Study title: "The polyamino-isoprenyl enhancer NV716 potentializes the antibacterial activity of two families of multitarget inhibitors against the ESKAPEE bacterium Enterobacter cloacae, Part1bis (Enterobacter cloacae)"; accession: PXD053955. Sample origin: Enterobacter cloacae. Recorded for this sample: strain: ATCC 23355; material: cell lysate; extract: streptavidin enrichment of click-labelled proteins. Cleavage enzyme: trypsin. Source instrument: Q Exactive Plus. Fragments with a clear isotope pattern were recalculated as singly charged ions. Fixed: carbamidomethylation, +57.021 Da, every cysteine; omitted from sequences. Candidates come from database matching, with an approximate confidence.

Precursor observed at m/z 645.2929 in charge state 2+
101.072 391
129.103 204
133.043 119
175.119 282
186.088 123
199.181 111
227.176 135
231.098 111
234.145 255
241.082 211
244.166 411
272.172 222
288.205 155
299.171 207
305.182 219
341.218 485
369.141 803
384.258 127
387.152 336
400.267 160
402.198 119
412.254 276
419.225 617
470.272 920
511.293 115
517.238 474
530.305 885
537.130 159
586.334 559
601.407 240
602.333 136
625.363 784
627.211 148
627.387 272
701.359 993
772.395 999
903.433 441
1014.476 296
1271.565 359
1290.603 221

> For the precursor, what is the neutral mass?
1288.571 Da, i.e. (m/z − 1.00728) × 2.

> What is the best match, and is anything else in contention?
EEQMAN(+0.98)GEKPR (0.99)

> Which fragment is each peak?
175.119: y1 | 272.172: y2 | 400.267: y3 | 586.334: y5 | 701.359: y6 | 772.395: y7 | 903.433: y8 | 387.152: b3 | 1014.476: y9-NH3 | 241.082: b2-H2O | 369.141: b3-H2O | 231.098: a2 | 101.072: immonium Q

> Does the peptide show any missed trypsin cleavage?
Count: 0.

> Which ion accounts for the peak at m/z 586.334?
Peak m/z 586.334 -> y5: the last 5 residues (GEKPR), charge 1+.

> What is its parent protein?
Glutamate--tRNA ligase (gltX, A0A4Q2EBA6), residues 110 to 120; it is shared, with other genes numbering 1.

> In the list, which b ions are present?
b3.